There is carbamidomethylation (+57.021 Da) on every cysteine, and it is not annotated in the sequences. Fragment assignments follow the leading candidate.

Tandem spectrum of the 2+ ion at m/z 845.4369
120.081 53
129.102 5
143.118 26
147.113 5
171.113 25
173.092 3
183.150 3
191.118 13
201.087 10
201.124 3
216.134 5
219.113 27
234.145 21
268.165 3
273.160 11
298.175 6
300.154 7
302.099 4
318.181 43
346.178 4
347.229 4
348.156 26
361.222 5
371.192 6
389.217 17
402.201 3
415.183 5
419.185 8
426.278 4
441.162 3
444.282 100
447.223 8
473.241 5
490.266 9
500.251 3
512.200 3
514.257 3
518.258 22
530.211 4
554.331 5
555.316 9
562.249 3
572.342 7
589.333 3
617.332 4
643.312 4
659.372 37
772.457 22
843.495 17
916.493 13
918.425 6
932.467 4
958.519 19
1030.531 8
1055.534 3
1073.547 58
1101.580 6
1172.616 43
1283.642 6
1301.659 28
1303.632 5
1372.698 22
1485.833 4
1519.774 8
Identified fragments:
* 147.113 = y1
* 234.145 = y2
* 347.229 = y3
* 444.282 = y4
* 572.342 = y5
* 659.372 = y6
* 772.457 = y7
* 843.495 = y8
* 958.519 = y9
* 1073.547 = y10
* 1172.616 = y11
* 1301.659 = y12
* 1372.698 = y13
* 1519.774 = y14
* 171.113 = b2
* 318.181 = b3
* 389.217 = b4
* 518.258 = b5
* 617.332 = b6
* 918.425 = b9
* 129.102 = y1-H2O
* 216.134 = y2-H2O
* 554.331 = y5-H2O
* 555.316 = y5-NH3
* 1055.534 = y10-H2O
* 1283.642 = y12-H2O
* 500.251 = b5-H2O
* 143.118 = a2
* 361.222 = a4
* 490.266 = a5
* 589.333 = a6
* 173.092 = int. AE-CO
* 191.118 = int. FA-CO
* 201.087 = int. AE
* 201.124 = int. LS
* 219.113 = int. FA
* 298.175 = int. PLS
* 300.154 = int. AEV
* 302.099 = int. DDA
* 348.156 = int. FAE
* 415.183 = int. AEVD
* 447.223 = int. VFAE
* 120.081 = imm. F
Ranking: {"AVFAEVDDALSQPLSK": "near certain"}
Calculated mass: 1688.8621 Da
Mass error: -1.7 ppm
Intensity explained: 88%
Backbone bonds with an ion: 14 of 15
Source protein: Malonyl CoA-acyl carrier protein transacylase (fabD, A0ABX6EHK7)
Residues: 30-45
Neutral mass: 1688.859 Da
Order not shown by the fragments: A1-V2

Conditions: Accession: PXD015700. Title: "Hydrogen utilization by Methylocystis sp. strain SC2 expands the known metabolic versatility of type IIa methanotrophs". Sample origin: Methylocystis hydrogenophila. Sample conditions: strain: SC2; material: cells. The protein sample was treated with trypsin for digestion. The instrument was Q Exactive.